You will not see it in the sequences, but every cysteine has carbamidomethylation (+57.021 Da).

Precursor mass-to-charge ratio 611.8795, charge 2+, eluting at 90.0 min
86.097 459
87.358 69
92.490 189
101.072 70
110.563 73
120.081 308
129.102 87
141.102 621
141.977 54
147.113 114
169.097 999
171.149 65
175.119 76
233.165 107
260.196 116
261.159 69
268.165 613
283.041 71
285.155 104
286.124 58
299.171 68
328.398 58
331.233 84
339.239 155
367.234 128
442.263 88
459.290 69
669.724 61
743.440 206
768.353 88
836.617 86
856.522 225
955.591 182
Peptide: PAVVINGLQALK
ID confidence: confident, 99%
Chemical formula: C56H99N15O15; Calculated mass: 1221.7445 Da; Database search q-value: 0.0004; Protein: Cytochrome P450, family 2, subfamily X, polypeptide 9 (LOC115586055, A0A671VMC7); Protein positions: 72-83; Order taken from the database: P1-A2, N6-L8
Marked peaks: 169.097: b2, 141.102: a2, 268.165: b3, 86.097: Imm-L/I, 856.522: y8, 743.440: y7, 955.591: y9, 339.239: a4, 367.234: b4, 260.196: y2, 147.113: y1, 285.155: int(ING), 442.263: y4-NH3, 129.102: y1-H2O, 331.233: y3, 101.072: Imm-Q, 459.290: y4, 299.171: int(GLQ)

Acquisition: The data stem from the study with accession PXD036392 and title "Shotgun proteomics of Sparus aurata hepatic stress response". The specimen is from Sparus aurata. Recorded for this sample: material: liver; trial: overcrowding; time: 54 days. Cleaved with trypsin. For these measurements the instrument was Q Exactive.